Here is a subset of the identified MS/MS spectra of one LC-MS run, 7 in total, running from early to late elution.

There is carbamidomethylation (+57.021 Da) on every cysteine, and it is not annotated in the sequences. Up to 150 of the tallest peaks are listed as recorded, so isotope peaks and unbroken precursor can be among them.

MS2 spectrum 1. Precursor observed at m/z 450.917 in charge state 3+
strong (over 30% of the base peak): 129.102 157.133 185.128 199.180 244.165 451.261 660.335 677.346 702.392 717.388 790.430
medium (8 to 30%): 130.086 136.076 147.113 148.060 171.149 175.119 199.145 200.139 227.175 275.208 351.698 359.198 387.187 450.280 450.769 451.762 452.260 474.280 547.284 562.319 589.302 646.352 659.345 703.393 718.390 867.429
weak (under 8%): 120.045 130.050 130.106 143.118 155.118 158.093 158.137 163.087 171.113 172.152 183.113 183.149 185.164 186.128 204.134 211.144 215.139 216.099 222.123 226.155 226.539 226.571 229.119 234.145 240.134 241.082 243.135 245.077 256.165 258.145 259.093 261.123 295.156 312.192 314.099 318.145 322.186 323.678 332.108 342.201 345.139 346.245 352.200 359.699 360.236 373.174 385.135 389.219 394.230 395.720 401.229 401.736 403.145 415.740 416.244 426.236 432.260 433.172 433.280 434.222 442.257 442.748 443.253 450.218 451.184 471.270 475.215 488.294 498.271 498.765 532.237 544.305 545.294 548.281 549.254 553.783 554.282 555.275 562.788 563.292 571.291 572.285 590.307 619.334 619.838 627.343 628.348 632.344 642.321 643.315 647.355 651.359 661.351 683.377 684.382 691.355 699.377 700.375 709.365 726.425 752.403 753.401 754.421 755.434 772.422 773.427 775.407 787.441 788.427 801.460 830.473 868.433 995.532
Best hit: LIEKDTYQGKR 90%
PTMs: none; Chemical formula: C59H99N17O19; Monoisotopic mass: 1349.7303 Da; Matched intensity: 14%; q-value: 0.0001
Peak assignments:
* 136.076 = Imm-Y
* 158.093 = y1-NH3
* 175.119 = y1
* 199.180 = a2
* 227.175 = b2
* 234.145 = b4-NH3^2
* 360.236 = y3
* 434.222 = y7^2
* 471.270 = y4-NH3
* 488.294 = y4
* 498.271 = y8^2
* 553.783 = y9-H2O^2
* 554.282 = y9-H2O^2 M+1
* 562.788 = y9^2
* 563.292 = y9^2 M+1
* 619.334 = y10^2
* 619.838 = y10^2 M+1
* 651.359 = y5
* 752.403 = y6
* 753.401 = y6 M+1
* 867.429 = y7
* 868.433 = y7 M+1
* 995.532 = y8

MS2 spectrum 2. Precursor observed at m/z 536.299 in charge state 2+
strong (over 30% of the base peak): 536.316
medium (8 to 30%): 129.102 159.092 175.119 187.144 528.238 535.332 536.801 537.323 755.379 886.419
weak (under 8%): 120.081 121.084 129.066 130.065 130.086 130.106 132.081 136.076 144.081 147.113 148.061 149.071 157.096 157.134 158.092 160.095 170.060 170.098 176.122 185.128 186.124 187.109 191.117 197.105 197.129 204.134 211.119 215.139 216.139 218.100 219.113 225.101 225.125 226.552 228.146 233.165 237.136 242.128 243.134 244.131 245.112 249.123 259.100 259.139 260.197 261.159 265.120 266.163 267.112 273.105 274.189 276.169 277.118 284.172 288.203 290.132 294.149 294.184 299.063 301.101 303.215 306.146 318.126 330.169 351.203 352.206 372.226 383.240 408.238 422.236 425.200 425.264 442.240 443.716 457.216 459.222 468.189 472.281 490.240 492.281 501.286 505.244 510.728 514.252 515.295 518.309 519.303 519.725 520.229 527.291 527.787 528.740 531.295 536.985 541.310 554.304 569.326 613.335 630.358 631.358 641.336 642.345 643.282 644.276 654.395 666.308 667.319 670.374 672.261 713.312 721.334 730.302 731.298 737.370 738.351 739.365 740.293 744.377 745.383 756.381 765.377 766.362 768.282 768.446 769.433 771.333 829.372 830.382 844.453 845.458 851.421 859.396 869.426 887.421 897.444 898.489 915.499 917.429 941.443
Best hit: ARVDVLNER 90%
PTMs: none; Chemical formula: C44H78N16O15; Monoisotopic mass: 1070.5833 Da; Matched intensity: 8%; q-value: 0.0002; Protein's organism: Fervidobacterium pennivorans
Peak assignments:
* 158.092 = y1-NH3
* 175.119 = y1
* 176.122 = y1 M+1
* 211.119 = b2-NH3
* 228.146 = b2
* 442.240 = b4
* 527.291 = precursor-H2O^2
* 527.787 = precursor-NH3^2
* 541.310 = b5
* 613.335 = y5-NH3
* 630.358 = y5
* 631.358 = y5 M+1
* 654.395 = b6
* 745.383 = y6
* 844.453 = y7
* 845.458 = y7 M+1

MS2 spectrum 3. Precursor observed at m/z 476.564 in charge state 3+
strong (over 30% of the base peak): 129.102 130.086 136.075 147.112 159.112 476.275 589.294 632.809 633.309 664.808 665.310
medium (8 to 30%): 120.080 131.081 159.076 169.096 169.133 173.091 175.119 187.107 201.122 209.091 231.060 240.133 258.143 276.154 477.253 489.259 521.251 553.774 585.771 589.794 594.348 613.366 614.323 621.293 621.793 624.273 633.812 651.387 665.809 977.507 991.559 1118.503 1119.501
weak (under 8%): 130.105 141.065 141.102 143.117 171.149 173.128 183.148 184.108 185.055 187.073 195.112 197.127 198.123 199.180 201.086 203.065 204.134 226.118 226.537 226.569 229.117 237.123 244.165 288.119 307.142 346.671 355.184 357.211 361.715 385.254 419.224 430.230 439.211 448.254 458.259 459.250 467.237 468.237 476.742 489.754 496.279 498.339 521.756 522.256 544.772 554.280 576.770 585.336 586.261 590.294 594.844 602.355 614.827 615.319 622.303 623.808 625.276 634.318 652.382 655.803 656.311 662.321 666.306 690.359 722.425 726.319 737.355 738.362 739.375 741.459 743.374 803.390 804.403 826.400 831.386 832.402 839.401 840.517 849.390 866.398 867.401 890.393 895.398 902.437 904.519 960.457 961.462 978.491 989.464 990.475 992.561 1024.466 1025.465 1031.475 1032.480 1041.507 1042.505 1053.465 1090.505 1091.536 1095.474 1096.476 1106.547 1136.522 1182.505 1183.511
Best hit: VSAEGLREM[Oxidation]YEK 99%
PTMs: oxidation on M9; Chemical formula: C60H98N16O22S; Monoisotopic mass: 1426.6762 Da; Matched intensity: 51%; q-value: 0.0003; Protein's organism: Fervidobacterium pennivorans
Peak assignments:
* 129.102 = y1-H2O
* 130.086 = y1-NH3
* 130.105 = y1-H2O M+1
* 136.075 = Imm-Y
* 147.112 = y1
* 159.112 = a2
* 169.096 = b2-H2O
* 187.107 = b2
* 240.133 = b3-H2O
* 258.143 = b3
* 276.154 = y2
* 288.119 = internal SAE
* 439.211 = y3
* 521.251 = y8^2
* 521.756 = y8^2 M+1
* 522.256 = y4-CH4SO
* 553.774 = y9-CH4SO^2
* 554.280 = y9-CH4SO^2 M+1
* 576.770 = b10^2
* 585.771 = y9^2
* 589.294 = y10-CH4SO^2
* 589.794 = y10-CH4SO^2 M+1
* 590.294 = y10-CH4SO^2 M+2
* 621.293 = y10^2
* 621.793 = y10^2 M+1
* 632.809 = y11-CH4SO^2
* 633.309 = y11-CH4SO^2 M+1
* 633.812 = y11-CH4SO^2 M+2
* 634.318 = y11-CH4SO^2 M+3
* 655.803 = y11-H2O^2
* 656.311 = y11-H2O^2 M+1
* 664.808 = y11^2
* 665.310 = y11^2 M+1
* 665.809 = y11^2 M+2
* 666.306 = y11^2 M+3
* 977.507 = y8-CH4SO
* 989.464 = b9
* 990.475 = b9 M+1
* 1024.466 = y8-NH3
* 1041.507 = y8
* 1042.505 = y8 M+1
* 1106.547 = y9-CH4SO
Probable co-eluting peptide: NKPVSYKDLPIR, charge 3, m/z 477.28; its peaks: y1 175.119, y3 385.254, y4 498.339, y5 613.366, y6 741.459, y7 904.519, y8 991.559

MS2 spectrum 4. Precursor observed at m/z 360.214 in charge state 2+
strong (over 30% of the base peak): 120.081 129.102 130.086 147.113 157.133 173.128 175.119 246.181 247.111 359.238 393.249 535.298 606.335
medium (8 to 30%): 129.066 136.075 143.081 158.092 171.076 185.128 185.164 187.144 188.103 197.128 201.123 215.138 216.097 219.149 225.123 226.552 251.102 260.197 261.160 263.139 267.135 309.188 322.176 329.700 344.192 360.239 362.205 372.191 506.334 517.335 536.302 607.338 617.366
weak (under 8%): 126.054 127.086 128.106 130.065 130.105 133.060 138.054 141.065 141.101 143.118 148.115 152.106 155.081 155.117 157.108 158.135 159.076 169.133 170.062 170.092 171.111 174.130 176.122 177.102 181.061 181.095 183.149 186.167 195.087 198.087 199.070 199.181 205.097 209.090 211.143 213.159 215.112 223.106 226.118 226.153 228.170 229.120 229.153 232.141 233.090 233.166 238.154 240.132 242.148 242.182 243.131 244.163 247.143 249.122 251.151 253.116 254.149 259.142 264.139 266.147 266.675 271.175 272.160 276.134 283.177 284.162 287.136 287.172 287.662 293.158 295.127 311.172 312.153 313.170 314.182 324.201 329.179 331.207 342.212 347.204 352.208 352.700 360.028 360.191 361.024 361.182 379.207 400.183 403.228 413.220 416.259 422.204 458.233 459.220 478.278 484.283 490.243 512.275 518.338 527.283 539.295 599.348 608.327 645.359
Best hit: IAGFVGR 99%
PTMs: none; Chemical formula: C33H54N10O8; Monoisotopic mass: 718.4126 Da; Matched intensity: 23%; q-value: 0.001; Protein's organism: Fervidobacterium pennivorans
Peak assignments:
* 120.081 = Imm-F
* 157.108 = y1-H2O
* 157.133 = a2
* 158.092 = y1-NH3
* 158.135 = a2 M+1
* 175.119 = y1
* 176.122 = y1 M+1
* 185.128 = b2
* 215.112 = y2-NH3
* 232.141 = y2
* 242.148 = b3
* 276.134 = internal AGF
* 314.182 = y3-NH3
* 331.207 = y3
* 478.278 = y4
* 535.298 = y5
* 536.302 = y5 M+1
* 606.335 = y6
* 607.338 = y6 M+1

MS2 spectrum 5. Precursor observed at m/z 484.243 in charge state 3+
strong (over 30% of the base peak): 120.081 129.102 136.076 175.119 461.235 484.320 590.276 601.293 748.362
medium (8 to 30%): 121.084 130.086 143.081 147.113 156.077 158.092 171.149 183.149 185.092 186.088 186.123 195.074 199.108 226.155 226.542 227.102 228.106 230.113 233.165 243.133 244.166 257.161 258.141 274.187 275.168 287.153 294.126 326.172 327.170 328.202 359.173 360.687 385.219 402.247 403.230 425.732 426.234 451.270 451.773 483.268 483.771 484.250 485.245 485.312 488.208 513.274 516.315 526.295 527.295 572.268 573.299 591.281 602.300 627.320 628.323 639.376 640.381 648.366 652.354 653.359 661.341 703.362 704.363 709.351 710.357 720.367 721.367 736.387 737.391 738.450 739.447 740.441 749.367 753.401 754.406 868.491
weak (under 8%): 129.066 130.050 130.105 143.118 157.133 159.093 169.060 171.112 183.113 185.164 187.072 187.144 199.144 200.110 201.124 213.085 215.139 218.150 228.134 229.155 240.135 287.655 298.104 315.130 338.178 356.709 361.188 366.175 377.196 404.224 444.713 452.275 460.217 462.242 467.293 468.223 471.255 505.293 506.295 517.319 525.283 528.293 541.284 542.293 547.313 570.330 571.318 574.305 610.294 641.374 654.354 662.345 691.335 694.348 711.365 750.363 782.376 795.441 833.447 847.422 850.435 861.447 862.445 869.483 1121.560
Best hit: SDREIFIEGEQK 99%
PTMs: none; Chemical formula: C62H99N17O23; Monoisotopic mass: 1449.7100 Da; Matched intensity: 36%; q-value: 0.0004; Protein's organism: Fervidobacterium pennivorans
Peak assignments:
* 120.081 = Imm-F
* 121.084 = Imm-F M+1
* 129.102 = y1-H2O
* 130.086 = y1-NH3
* 130.105 = y1-H2O M+1
* 147.113 = y1
* 257.161 = y2-H2O
* 258.141 = y2-NH3
* 275.168 = y2
* 315.130 = internal GEQ
* 366.175 = b6-NH3^2
* 460.217 = a4
* 461.235 = y4
* 462.242 = y4 M+1
* 488.208 = b4
* 572.268 = y5-H2O
* 573.299 = a5
* 574.305 = a5 M+1
* 590.276 = y5
* 591.281 = y5 M+1
* 601.293 = b5
* 602.300 = b5 M+1
* 703.362 = y6
* 704.363 = y6 M+1
* 720.367 = a6
* 721.367 = a6 M+1
* 748.362 = b6
* 749.367 = b6 M+1
* 750.363 = b6 M+2
* 833.447 = a7
* 850.435 = y7
* 861.447 = b7
* 862.445 = b7 M+1

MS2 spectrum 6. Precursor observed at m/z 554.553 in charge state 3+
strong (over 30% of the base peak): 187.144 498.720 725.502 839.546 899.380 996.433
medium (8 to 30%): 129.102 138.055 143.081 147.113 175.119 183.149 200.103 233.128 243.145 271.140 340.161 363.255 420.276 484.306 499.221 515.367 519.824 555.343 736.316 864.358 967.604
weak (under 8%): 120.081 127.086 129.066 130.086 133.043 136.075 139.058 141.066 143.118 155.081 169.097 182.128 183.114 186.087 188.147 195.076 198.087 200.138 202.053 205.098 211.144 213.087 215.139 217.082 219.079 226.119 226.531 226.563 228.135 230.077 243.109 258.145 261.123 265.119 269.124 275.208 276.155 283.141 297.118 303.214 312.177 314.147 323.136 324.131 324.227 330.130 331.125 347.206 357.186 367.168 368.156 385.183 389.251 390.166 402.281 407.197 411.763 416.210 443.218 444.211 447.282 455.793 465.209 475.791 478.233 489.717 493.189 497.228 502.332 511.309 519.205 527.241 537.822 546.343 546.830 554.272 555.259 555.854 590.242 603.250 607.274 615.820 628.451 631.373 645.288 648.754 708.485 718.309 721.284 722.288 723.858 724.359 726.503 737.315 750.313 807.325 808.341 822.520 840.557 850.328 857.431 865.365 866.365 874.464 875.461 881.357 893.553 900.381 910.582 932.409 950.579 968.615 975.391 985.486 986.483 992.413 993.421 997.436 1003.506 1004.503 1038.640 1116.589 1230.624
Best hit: AM[Oxidation]FGSCQGGFCMHR 90%
PTMs: oxidation on M2; Chemical formula: C67H100N22O20S4; Monoisotopic mass: 1660.6367 Da; Matched intensity: 6%; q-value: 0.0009; Protein's organism: Fervidobacterium pennivorans
Peak assignments:
* 120.081 = Imm-F
* 133.043 = Imm-C(cam)
* 155.081 = b2-CH4SO
* 175.119 = y1
* 219.079 = b2
* 312.177 = y2
* 443.218 = y3
* 603.250 = y4
* 648.754 = y11^2
* 750.313 = y5
* 864.358 = y7
* 865.365 = y7 M+1
* 866.365 = y7 M+2
* 975.391 = y8-NH3
* 992.413 = y8
* 993.421 = y8 M+1
Probable co-eluting peptide: TLTDNIENEELNKK, charge 3, m/z 554.28; its peaks: y1 147.113, b2 215.139, y2 275.208, y3 389.251, y4 502.332, y5 631.373, y7 874.464, y8 1003.506, y9 1116.589, y10 1230.624

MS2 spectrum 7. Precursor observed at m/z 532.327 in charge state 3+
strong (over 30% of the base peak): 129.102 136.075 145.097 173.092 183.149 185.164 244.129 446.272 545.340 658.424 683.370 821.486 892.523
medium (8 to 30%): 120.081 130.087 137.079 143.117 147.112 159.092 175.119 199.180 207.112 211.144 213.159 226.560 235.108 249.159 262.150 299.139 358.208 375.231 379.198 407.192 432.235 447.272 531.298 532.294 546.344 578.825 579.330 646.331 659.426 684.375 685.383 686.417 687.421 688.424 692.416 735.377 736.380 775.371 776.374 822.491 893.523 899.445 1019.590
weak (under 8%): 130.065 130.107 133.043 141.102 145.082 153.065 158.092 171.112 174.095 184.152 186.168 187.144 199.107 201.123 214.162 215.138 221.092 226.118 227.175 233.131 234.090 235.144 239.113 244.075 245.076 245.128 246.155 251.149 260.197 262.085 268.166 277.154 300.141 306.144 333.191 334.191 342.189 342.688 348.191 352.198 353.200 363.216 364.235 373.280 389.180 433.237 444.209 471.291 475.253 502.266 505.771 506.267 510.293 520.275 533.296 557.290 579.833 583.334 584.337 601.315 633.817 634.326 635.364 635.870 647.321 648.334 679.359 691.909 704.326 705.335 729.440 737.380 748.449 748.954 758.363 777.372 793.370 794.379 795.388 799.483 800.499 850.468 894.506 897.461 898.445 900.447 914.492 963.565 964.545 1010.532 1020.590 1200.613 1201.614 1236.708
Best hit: VIILHGFNKAEILK 90%
PTMs: none; Chemical formula: C76H127N19O18; Monoisotopic mass: 1593.9606 Da; Matched intensity: 14%; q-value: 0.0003; Protein's organism: Fervidobacterium pennivorans
Peak assignments:
* 120.081 = Imm-F
* 129.102 = y1-H2O
* 130.087 = y1-NH3
* 130.107 = y1-H2O M+1
* 147.112 = y1
* 185.164 = a2
* 186.168 = a2 M+1
* 187.144 = y3^2
* 213.159 = b2
* 214.162 = b2 M+1
* 260.197 = y2
* 373.280 = y3
* 510.293 = y9^2
* 578.825 = y10^2
* 579.330 = y10^2 M+1
* 579.833 = y10^2 M+2
* 635.364 = y11^2
* 635.870 = y11^2 M+1
* 691.909 = y12^2
* 692.416 = y12^2 M+1
* 748.449 = y13^2
* 748.954 = y13^2 M+1
* 894.506 = b8
* 1019.590 = y9
* 1020.590 = y9 M+1
Probable co-eluting peptide: TAAYIVAISR, charge 2, m/z 532.81; its peaks: b2 173.092, y1 175.119, b3 244.129, y2 262.150, b4 407.192, y4 446.272, b5 520.275, y5 545.340, y6 658.424, y7 821.486, y8 892.523, y9 963.565

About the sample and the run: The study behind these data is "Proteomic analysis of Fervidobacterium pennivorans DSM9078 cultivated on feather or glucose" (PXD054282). The sample originates from Fervidobacterium pennivorans DSM 9078. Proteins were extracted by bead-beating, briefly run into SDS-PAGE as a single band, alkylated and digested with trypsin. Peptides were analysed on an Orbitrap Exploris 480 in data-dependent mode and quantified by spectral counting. Recorded for this sample: strain: DSM 9078; genome: CP003260. Proteolytic enzyme: trypsin. Instrument for these spectra: Orbitrap Exploris 480.